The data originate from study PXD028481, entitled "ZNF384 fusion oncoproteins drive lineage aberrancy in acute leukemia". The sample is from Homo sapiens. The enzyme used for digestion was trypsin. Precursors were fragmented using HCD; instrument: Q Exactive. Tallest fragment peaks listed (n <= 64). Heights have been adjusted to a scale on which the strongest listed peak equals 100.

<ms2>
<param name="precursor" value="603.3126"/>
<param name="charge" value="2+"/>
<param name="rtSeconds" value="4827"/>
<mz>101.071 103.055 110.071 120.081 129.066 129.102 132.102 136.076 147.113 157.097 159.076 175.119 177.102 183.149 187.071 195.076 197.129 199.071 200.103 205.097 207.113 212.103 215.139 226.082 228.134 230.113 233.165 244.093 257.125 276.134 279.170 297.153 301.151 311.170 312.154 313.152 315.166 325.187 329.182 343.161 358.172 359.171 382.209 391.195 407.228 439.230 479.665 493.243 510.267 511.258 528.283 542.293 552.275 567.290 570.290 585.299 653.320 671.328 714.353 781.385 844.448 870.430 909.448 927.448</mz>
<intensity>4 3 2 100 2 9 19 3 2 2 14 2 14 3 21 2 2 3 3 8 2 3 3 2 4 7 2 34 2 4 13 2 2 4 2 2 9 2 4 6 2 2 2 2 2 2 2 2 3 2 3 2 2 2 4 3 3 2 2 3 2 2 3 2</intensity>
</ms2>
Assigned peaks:
mz,ion
132.102,y1 +L
279.170,y2 +F
407.228,y4 +AG
187.071,b2 +DA
244.093,b3 +G
343.161,b4 +V
570.290,b7 +GGL
870.430,b10 +TQA
927.448,b11 +G
226.082,b3-H2O
552.275,b7-H2O
653.320,b8-H2O
781.385,b9-H2O
909.448,b11-H2O
159.076,a2
315.166,a4
542.293,a7
129.066,AG internal
129.102,GV-CO internal
157.097,GV internal
177.102,GF-CO internal
197.129,LT-H2O internal
200.103,QA internal
205.097,GF internal
212.103,TQ-H2O internal
215.139,LT internal
228.134,AGV internal
230.113,TQ internal
257.125,QAG internal
276.134,AGF internal
301.151,TQA internal
329.182,GGLT internal
358.172,TQAG internal
101.071,immonium Q
120.081,immonium F
Ranking:
  DAGVGGLTQAGFL [0.99]
PTMs: none
Formula: C53H84N14O18
Bond coverage: 8 of 12
From protein: Transcription factor E2-alpha (TCF3, P15923)
Peptide ends: one end was not made by the enzyme
Order taken from the database: D1-A2, G5-L7, T8-Q9